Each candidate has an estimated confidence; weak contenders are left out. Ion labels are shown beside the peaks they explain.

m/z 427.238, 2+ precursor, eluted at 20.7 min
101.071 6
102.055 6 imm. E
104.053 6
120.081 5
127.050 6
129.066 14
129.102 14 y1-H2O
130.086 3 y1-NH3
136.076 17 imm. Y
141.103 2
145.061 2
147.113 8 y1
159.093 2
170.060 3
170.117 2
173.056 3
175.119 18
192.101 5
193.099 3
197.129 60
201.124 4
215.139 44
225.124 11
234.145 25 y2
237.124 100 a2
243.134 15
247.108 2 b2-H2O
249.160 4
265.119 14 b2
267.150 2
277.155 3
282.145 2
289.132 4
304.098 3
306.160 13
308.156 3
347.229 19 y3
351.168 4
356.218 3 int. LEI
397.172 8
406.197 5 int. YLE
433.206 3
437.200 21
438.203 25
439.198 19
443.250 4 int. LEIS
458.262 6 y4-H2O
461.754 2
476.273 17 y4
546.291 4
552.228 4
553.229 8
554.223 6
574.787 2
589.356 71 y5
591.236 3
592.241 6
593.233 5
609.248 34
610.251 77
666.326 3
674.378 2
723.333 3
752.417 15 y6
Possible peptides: {"TYLEISK": "confident"}
Modified residues: none; Elemental formula: C39H64N8O13; Explained intensity: 40%; Bond coverage: 6 of 6; Measured neutral mass: 852.461 Da

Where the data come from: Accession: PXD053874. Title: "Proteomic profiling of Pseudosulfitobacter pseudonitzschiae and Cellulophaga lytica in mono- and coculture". Organisms in this study: Cellulophaga lytica and Pseudosulfitobacter pseudonitzschiae. Proteins were digested with trypsin. The fragmentation method was HCD, and the measurements were made on Orbitrap Exploris 480.